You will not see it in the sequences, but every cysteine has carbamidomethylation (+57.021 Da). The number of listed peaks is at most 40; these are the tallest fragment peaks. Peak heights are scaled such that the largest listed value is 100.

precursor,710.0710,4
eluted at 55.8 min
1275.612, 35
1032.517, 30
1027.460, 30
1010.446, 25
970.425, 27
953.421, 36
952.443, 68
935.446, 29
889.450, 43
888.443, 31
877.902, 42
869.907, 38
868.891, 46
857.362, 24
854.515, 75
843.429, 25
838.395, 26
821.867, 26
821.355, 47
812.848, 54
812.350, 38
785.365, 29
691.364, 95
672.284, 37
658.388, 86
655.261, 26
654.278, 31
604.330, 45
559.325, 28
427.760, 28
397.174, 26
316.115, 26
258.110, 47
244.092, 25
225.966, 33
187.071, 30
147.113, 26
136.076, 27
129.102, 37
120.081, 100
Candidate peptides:
1) QEVGEELFDEAHEQLMNM(ox)SSLQEK | strong, 90%
Modified residues: oxidation on M18
Molecular formula: C118H185N31O46S2
Error: +0.6 ppm
Matched intensity: 60%
Cleavages seen: 11 of 23
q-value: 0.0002
Precursor neutral mass: 2836.255 Da
Residues whose order the peaks leave open: Q1-E2, V3-E6, D9-Q14, S20-E23
Assigned peaks:
mz,ion
147.11,y1
604.33,y5
691.36,y6
838.40,y7
952.44,y8
953.42,y16^2+
258.11,b2
672.28,b6
785.37,b7
821.36,b14^2+
877.90,b15^2+
129.10,y1-H2O
888.44,y8-CH4SO
397.17,b4-NH3
654.28,b6-H2O
655.26,b6-NH3
812.35,b14-H2O^2+
812.85,b14-NH3^2+
868.89,b15-H2O^2+
187.07,internal GE
316.12,internal GEE
120.08,imm(F)

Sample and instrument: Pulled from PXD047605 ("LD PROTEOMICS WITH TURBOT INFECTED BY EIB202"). The sample analysed here came from Scophthalmus maximus. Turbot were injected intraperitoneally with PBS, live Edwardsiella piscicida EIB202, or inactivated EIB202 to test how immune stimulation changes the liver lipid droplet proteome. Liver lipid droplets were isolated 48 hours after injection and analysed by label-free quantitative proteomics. Conditions of this sample: material: liver lipid droplets; time: 48 hours post-injection; treatment: PBS injection (control). Proteolytic enzyme: trypsin. Instrument and fragmentation method: Q Exactive HF, HCD.